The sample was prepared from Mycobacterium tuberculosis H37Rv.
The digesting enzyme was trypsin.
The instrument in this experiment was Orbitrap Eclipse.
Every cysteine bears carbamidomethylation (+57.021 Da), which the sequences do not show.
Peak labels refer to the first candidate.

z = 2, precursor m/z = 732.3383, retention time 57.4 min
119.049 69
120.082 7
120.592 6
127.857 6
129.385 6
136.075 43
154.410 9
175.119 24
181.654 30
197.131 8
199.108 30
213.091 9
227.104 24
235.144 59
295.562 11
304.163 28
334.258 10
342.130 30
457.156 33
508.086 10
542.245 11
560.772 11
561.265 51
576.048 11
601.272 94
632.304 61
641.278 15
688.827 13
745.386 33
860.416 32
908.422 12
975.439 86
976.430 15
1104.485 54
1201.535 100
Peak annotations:
175.12,y1
304.16,y2
561.27,y5
632.30,y6
745.39,y7
860.42,y8
975.44,y9
1104.49,y10
1201.54,y11
601.27,y11^2
235.14,a2
199.11,PE-CO internal
227.10,PE internal
342.13,PED internal
457.16,PEDD internal
641.28,PEDDLA internal
136.08,Imm-Y
Putative IDs: {"VYPEDDLAGAEER": 0.99}
PTMs: none; Elemental formula: C62H94N16O25; Monoisotopic mass: 1462.6576 Da; Explained intensity: 76%; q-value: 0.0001; Source protein: Group 2 truncated hemoglobin GlbO (glbO, P9WN23); Protein positions: 35-47; Measured neutral mass: 1462.662 Da; Order not shown by the fragments: V1-Y2, G9-E11